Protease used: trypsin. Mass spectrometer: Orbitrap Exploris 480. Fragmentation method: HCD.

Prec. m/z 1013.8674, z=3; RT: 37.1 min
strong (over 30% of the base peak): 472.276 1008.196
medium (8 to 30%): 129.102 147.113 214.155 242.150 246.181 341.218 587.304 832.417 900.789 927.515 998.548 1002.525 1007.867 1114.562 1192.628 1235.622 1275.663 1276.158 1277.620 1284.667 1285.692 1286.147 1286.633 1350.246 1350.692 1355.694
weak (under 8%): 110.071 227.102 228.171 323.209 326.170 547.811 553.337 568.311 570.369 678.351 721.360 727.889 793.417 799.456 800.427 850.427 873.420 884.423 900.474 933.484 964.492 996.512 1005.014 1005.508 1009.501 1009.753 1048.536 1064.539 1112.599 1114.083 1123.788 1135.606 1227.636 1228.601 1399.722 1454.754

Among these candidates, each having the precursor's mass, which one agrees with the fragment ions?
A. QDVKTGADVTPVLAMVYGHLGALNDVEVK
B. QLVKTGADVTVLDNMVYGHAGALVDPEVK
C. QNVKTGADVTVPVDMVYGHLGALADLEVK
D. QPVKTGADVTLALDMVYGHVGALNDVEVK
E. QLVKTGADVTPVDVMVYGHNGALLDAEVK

Choice B, QLVKTGADVTVLDNMVYGHAGALVDPEVK. Matched ions (b and y): 3 for A, 25 for B, 2 for C, 4 for D and 10 for E.

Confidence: almost certain, 99%
Identified fragments: y_1 (147.113), y_2 (246.181), y_4 (472.276), y_5 (587.304), y_7 (799.456), y_9 (927.515), y_10 (998.548), y_11 (1135.606), y_11++ (568.311), y_12 (1192.628), y_13 (1355.694), y_13++ (678.351), y_14 (1454.754), y_16++ (850.427), y_18++ (964.492), y_20++ (1064.539), y_21++ (1114.083), y_24++ (1235.622), y_25++ (1286.147), y_27++ (1399.722), y_27+++ (933.484), b_2 (242.150), b_3 (341.218), b_14++ (727.889), b_15++ (793.417), b_25++ (1284.667), y_1-H2O (129.102), y_2-H2O (228.171), y_19-H2O++ (1005.014), y_19-NH3++ (1005.508), y_25-NH3++ (1277.620), b_3-H2O (323.209), b_5-NH3 (553.337), b_11-H2O++ (547.811), b_20-NH3++ (1048.536), b_25-H2O++ (1275.663), b_25-NH3++ (1276.158), a_2 (214.155), precursor-H2O+++ (1007.867), precursor-NH3+++ (1008.196), internal PE (227.102), internal PEV (326.170), H immonium (110.071)